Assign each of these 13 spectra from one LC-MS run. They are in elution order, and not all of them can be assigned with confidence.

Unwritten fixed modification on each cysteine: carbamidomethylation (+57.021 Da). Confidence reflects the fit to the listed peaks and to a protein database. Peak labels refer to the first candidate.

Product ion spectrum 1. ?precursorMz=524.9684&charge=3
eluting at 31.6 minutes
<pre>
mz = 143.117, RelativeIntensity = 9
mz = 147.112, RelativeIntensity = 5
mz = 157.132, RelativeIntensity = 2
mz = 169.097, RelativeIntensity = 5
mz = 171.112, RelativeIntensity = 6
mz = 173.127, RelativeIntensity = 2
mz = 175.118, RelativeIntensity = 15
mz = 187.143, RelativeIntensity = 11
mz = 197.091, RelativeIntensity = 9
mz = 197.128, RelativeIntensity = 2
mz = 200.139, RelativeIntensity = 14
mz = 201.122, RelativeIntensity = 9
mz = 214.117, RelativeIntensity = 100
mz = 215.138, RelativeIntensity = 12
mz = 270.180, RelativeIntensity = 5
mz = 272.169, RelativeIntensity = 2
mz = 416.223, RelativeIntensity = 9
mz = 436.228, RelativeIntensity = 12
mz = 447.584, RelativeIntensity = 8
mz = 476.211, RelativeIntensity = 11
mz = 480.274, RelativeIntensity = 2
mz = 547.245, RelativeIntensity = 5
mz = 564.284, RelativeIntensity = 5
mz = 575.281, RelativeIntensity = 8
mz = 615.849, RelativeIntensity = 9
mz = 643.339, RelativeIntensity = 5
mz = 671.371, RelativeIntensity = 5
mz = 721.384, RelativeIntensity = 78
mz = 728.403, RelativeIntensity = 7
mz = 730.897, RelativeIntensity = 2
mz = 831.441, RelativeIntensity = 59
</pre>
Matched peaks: y1 = 175.118, y4 = 436.228, y5 = 564.284, y8 = 831.441, y8^2 = 416.223, y9^2 = 480.274, y12^2 = 615.849, b2 = 215.138, b13^2 = 671.371, y14-H2O^2 = 721.384, b2-H2O = 197.128, a2 = 187.143
Match: LTQSIAKPAVQFGGR
Est. probability: 99%
Chemical formula: C70H117N21O20
Mass error: +3.2 ppm
Matched intensity: 51%
Bonds covered: 8 of 14

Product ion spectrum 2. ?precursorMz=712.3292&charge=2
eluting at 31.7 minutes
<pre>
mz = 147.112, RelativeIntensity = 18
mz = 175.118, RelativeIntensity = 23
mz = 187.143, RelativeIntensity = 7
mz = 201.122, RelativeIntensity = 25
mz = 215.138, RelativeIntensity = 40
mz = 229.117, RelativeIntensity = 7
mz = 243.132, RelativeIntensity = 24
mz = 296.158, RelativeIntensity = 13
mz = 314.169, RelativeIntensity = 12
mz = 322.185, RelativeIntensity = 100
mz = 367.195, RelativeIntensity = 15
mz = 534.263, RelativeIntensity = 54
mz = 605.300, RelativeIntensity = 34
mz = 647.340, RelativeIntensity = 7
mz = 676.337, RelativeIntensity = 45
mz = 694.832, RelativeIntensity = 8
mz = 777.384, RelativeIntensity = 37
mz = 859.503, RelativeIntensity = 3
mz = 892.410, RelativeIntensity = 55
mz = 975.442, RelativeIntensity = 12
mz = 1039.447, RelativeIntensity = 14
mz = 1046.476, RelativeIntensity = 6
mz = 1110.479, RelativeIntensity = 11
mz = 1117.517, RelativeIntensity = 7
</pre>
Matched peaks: y1 = 175.118, y2 = 322.185, y4 = 534.263, y5 = 605.300, y6 = 676.337, y7 = 777.384, y8 = 892.410, y9 = 1039.447, y10 = 1110.479, b2 = 243.132, b3 = 314.169, y9-CH4SO = 975.442, y10-CH4SO = 1046.476, y11-CH4SO = 1117.517, b3-H2O = 296.158, b4-H2O = 367.195, a2 = 215.138
Match: ELAAM[Oxidation]DTAAPDFR
Est. probability: 99%
Chemical formula: C60H94N16O22S
Mass error: -0.8 ppm
Matched intensity: 87%
Bonds covered: 10 of 12

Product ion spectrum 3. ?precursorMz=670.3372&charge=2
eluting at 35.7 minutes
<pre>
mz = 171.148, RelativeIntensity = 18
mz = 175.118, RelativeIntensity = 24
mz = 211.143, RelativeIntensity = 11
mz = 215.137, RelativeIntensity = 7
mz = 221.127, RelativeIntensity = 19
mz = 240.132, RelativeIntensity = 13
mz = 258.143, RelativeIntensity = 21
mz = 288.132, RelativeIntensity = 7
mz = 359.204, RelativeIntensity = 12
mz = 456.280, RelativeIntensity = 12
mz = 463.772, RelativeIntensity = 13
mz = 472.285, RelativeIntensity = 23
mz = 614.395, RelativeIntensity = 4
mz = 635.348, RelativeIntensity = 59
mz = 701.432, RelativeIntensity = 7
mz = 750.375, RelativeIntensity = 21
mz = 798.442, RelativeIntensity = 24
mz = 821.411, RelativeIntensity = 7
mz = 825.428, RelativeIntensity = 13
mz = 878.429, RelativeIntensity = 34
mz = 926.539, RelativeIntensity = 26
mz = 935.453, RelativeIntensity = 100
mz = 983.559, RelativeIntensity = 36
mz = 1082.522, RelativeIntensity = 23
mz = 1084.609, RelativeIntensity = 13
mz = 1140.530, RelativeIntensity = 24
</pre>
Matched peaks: y1 = 175.118, y4 = 472.285, y5 = 635.348, y6 = 750.375, y7 = 821.411, y8 = 878.429, y9 = 935.453, y10 = 1082.522, b3 = 258.143, b3-H2O = 240.132
Match: VGTFGGADYPTVR
Est. probability: 99%
Chemical formula: C60H90N16O19
Mass error: +2.3 ppm
Matched intensity: 57%
Bonds covered: 8 of 12

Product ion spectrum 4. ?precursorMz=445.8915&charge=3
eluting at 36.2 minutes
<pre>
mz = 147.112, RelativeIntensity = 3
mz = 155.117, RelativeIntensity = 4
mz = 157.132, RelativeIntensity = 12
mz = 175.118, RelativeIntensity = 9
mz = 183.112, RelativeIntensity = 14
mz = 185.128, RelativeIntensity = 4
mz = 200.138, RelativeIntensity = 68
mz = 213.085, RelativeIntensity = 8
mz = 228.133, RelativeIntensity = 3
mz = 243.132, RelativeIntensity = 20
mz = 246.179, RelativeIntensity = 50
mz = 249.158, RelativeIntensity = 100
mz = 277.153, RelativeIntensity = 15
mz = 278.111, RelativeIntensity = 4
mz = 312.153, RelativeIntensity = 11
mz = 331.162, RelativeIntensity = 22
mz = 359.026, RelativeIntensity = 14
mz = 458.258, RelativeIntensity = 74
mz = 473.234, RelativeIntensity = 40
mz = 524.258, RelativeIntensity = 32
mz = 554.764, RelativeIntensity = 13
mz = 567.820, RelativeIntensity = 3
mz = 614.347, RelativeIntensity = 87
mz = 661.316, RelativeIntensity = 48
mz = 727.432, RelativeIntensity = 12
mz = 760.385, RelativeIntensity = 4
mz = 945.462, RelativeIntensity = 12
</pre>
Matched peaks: y1 = 175.118, y3 = 524.258, y4 = 661.316, y4^2 = 331.162, y5 = 760.385, y8 = 945.462, y8^2 = 473.234, y9^2 = 554.764, b2 = 228.133, a2 = 200.138, internal YGG = 278.111
Match: NLYGGAVHYWR
Est. probability: 99%
Chemical formula: C63H86N18O15
Mass error: +0.5 ppm
Matched intensity: 37%
Bonds covered: 6 of 10

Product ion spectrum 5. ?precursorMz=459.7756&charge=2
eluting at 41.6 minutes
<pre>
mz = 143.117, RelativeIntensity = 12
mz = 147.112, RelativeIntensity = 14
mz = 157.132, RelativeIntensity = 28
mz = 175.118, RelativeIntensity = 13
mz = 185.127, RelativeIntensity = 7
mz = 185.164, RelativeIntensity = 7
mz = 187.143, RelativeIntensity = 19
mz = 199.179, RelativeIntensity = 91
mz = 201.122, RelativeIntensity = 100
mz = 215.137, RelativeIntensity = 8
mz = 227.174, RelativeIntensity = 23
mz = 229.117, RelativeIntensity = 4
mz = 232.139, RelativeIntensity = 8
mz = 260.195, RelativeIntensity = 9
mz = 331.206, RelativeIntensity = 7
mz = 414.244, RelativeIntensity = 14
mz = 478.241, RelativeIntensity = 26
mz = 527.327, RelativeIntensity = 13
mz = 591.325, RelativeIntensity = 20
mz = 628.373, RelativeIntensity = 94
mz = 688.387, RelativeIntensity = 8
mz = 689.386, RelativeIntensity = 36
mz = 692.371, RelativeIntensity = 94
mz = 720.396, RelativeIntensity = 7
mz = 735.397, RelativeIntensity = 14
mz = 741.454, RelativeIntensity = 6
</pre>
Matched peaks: y1 = 175.118, y2 = 232.139, y3 = 331.206, y4 = 478.241, y5 = 591.325, y6 = 692.371, b2 = 227.174, y4-CH4SO = 414.244, y5-CH4SO = 527.327, y6-CH4SO = 628.373, y7-CH4SO = 741.454, a2 = 199.179, internal LT-CO = 187.143, internal LT = 215.137
Match: LLTLM[Oxidation]VGR
Est. probability: 50%
Runners-up: LITLM[Oxidation]VGR [50%]
These differ only by I and L, which have the same mass.

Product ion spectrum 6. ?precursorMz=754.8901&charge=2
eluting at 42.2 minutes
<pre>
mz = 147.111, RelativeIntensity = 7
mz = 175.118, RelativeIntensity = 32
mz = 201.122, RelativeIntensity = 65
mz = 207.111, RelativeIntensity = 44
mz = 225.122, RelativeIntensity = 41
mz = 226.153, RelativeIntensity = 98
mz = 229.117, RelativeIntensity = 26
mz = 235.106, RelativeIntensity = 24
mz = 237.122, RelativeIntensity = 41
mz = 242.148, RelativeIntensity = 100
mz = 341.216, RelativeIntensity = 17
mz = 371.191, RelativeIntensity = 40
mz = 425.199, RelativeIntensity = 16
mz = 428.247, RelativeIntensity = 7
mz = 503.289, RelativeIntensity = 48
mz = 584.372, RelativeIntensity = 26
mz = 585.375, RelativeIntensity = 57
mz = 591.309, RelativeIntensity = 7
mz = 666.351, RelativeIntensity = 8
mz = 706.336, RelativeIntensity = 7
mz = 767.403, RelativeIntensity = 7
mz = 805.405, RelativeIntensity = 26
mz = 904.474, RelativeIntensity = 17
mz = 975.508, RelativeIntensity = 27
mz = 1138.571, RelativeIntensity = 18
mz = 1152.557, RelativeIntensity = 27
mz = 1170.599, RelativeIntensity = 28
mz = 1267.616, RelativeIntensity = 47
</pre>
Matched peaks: y3 = 341.216, y4 = 428.247, y5 = 591.309, y6 = 706.336, y7 = 805.405, y8 = 904.474, y9 = 975.508, y10 = 1138.571, y11 = 1267.616, b2 = 242.148, b3 = 371.191, y2-H2O = 226.153, b2-NH3 = 225.122
Match: LQEYAVVDYSPKP
Est. probability: 90%
Chemical formula: C70H105N15O22
Mass error: +6.5 ppm
Matched intensity: 50%
Bonds covered: 9 of 12

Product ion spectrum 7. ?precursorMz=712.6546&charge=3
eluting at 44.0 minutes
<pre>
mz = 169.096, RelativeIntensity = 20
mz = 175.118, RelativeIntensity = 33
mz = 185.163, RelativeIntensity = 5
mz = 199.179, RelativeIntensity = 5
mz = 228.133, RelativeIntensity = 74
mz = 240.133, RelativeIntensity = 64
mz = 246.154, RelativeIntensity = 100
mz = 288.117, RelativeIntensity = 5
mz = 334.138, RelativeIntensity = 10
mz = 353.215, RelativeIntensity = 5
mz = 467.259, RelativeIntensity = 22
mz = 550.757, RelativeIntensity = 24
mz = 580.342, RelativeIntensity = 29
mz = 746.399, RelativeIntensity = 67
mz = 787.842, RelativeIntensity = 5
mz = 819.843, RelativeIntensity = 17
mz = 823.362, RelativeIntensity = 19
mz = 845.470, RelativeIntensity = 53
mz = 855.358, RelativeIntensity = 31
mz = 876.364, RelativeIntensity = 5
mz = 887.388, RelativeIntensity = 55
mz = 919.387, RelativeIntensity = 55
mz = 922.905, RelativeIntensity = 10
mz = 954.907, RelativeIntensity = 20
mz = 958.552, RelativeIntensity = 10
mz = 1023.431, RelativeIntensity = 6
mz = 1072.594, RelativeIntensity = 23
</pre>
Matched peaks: y1 = 175.118, y2 = 246.154, y9^2 = 550.757, y13^2 = 819.843, y14^2 = 855.358, y16^2 = 919.387, y17^2 = 954.907, b3 = 228.133, y13-CH4SO^2 = 787.842, y14-CH4SO^2 = 823.362, y16-CH4SO^2 = 887.388, y17-CH4SO^2 = 922.905
Match: GGLAGAAFEM[Oxidation]DDRFTGYDAR
Est. probability: 90%
Chemical formula: C91H134N26O32S
Mass error: +1.9 ppm
Matched intensity: 58%
Bonds covered: 7 of 19

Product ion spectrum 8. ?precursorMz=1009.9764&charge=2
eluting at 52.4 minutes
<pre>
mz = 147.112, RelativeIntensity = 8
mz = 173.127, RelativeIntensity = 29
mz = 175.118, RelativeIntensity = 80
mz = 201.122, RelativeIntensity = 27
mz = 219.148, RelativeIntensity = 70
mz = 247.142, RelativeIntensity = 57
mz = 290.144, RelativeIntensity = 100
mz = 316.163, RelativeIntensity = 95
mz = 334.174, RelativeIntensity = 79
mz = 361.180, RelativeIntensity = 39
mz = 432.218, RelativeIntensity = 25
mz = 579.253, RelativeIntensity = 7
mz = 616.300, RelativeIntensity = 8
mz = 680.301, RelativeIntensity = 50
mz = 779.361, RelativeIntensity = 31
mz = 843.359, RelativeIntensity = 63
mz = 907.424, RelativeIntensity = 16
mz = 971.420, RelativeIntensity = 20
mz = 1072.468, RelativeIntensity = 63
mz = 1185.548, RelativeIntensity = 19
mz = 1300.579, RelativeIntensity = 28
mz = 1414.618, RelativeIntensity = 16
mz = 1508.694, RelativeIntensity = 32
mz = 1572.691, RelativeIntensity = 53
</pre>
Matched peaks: y1 = 175.118, y2 = 290.144, y3 = 361.180, y4 = 432.218, y5 = 579.253, y6 = 680.301, y7 = 843.359, y8 = 971.420, y9 = 1072.468, y10 = 1185.548, y11 = 1300.579, y12 = 1414.618, y14 = 1572.691, b2 = 247.142, b3 = 334.174, y6-CH4SO = 616.300, y7-CH4SO = 779.361, y8-CH4SO = 907.424, y14-CH4SO = 1508.694, b3-H2O = 316.163, a2 = 219.148, internal SI-CO = 173.127, internal SI = 201.122
Match: FVSIGTNDLTQYTM[Oxidation]AADR
Est. probability: 99%
Chemical formula: C86H135N23O31S
Mass error: -1.6 ppm
Matched intensity: 99%
Bonds covered: 15 of 17

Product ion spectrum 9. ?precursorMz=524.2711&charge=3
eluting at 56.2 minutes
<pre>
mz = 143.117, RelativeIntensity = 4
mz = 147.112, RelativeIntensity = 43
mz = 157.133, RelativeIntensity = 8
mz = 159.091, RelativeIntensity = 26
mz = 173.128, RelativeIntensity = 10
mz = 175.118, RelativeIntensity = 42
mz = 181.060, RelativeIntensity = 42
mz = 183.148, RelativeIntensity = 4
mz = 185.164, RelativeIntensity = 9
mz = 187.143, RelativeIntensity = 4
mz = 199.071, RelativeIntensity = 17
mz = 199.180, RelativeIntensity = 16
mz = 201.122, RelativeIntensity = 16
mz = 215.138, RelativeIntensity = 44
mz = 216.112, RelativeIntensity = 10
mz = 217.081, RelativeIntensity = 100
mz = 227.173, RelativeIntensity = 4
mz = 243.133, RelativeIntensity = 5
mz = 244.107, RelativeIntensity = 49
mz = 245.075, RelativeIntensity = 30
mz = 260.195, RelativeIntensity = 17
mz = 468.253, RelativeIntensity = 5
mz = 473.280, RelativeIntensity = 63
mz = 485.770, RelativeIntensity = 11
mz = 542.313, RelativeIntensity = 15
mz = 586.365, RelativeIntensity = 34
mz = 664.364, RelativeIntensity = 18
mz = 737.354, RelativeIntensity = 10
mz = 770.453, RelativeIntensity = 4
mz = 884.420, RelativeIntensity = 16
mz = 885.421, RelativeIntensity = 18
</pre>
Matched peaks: y1 = 147.112, y2 = 260.195, y3^2 = 187.143, y6 = 770.453, y8^2 = 485.770, y9^2 = 542.313, b2 = 245.075, a2 = 217.081, imm(W) = 159.091
Match: DEGWLAEHM[Oxidation]LILK
Est. probability: 99%
Chemical formula: C71H111N17O21S
Mass error: +3.4 ppm
Matched intensity: 36%
Bonds covered: 7 of 12

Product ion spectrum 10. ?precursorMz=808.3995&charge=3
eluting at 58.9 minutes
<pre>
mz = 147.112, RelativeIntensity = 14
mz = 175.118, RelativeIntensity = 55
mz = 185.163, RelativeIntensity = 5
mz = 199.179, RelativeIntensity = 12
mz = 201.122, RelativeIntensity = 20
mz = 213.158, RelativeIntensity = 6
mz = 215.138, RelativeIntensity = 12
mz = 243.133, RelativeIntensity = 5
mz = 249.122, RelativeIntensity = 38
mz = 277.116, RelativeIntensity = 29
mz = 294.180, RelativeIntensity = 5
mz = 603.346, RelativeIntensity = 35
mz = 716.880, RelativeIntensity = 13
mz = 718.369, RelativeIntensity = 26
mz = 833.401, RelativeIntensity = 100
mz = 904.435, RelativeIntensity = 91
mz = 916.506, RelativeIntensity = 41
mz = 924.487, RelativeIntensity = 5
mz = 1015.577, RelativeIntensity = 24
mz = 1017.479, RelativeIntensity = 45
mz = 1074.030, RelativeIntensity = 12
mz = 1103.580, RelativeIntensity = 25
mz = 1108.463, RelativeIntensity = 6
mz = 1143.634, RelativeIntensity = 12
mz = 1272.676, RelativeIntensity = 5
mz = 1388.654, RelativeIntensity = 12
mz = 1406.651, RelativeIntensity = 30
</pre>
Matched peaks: y1 = 175.118, y5 = 603.346, y6 = 718.369, y7 = 833.401, y8 = 904.435, y18^2 = 1017.479, y19^2 = 1074.030, b2 = 277.116, b12 = 1406.651, b8-H2O = 924.487, b12-H2O = 1388.654, a2 = 249.122, internal SL = 201.122
Match: EFIGERPLYEGDIADDSLLDR
Est. probability: 90%
Chemical formula: C106H163N27O38
Mass error: +4.7 ppm
Matched intensity: 73%
Bonds covered: 8 of 20

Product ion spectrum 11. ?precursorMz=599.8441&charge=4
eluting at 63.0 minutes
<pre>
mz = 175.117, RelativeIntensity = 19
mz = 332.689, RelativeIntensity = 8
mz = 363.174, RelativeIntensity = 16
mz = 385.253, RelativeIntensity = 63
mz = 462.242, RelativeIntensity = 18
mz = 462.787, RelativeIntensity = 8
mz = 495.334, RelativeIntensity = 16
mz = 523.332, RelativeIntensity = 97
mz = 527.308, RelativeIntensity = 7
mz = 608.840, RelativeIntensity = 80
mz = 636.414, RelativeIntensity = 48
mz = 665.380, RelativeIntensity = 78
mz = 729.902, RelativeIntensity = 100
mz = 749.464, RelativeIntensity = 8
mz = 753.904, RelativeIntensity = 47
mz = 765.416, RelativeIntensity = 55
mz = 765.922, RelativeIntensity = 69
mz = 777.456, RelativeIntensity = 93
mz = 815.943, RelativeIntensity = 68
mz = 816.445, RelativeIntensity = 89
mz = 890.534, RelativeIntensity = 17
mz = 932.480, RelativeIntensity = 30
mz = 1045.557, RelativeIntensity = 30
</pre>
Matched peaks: y1 = 175.117, y3 = 385.253, y8 = 932.480, y9 = 1045.557, y14^2 = 753.904, b6^2 = 332.689, b7 = 777.456, b8 = 890.534, a7 = 749.464, internal PAGH = 363.174, internal PAGHV = 462.242
Match: LARPEPLLPAGHVLGFDEVPLR
Est. probability: 90%
Chemical formula: C111H178N30O29
Mass error: +4.0 ppm
Matched intensity: 33%
Bonds covered: 7 of 21

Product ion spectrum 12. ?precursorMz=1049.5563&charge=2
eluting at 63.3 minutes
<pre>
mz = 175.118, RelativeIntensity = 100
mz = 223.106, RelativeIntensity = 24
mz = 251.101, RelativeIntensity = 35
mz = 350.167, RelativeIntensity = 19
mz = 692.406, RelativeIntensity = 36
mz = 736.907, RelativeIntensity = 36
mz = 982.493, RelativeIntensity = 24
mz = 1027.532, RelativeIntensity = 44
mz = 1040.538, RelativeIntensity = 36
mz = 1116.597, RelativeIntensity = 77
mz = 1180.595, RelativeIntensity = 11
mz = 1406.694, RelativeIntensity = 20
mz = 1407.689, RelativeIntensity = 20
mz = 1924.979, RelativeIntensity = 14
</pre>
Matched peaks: y1 = 175.118, y6 = 692.406, y10 = 1116.597, y13^2 = 736.907, b2 = 251.101, b3 = 350.167, b8 = 982.493, b10 = 1180.595, b12 = 1406.694, a2 = 223.106, precursor-H2O^2 = 1040.538, b12 isotope = 1407.689
Match: SYVFESLRPTPELSFAVR
Est. probability: 90%
Chemical formula: C97H148N24O28
Mass error: +4.1 ppm
Matched intensity: 88%
Bonds covered: 7 of 17

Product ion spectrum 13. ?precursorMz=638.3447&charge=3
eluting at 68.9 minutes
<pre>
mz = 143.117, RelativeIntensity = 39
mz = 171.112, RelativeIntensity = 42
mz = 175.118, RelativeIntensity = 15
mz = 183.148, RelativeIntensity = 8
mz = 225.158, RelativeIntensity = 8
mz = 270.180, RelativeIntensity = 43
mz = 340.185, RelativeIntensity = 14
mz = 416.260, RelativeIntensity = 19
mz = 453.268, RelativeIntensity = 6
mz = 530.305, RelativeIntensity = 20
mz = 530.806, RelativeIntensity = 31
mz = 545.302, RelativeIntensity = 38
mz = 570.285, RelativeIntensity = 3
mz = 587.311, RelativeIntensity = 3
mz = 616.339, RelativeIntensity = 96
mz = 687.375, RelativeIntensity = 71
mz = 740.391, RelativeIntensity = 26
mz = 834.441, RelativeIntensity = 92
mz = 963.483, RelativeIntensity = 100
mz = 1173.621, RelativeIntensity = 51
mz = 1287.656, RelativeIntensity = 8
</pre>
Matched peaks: y1 = 175.118, y3 = 416.260, y4 = 545.302, y5 = 616.339, y6 = 687.375, y7 = 834.441, y8 = 963.483, y10 = 1173.621, y10^2 = 587.311, y11 = 1287.656, b2 = 171.112, b3 = 270.180, b8 = 740.391, a2 = 143.117, internal PLE = 340.185
Match: GLVAEGVNPLEFAAEQLR
Est. probability: 99%
Chemical formula: C85H137N23O27
Mass error: +3.6 ppm
Matched intensity: 90%
Bonds covered: 11 of 17

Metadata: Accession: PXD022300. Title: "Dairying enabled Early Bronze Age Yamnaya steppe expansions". Ancient dental calculus from individuals of the western Eurasian steppe, from the Eneolithic to the Late Bronze Age, was analysed by shotgun palaeoproteomics. The aim was to detect dietary milk proteins and their animal source, and to test whether dairying began at the start of the Early Bronze Age. Each run is one individual's calculus extract. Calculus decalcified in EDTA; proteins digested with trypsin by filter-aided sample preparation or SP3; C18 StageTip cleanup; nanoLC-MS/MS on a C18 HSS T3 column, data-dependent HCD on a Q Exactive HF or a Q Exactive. Recorded for this sample: organism: Homo sapiens; material: dental calculus (ancient). Digestion: trypsin. Acquisition instrument: Q Exactive HF.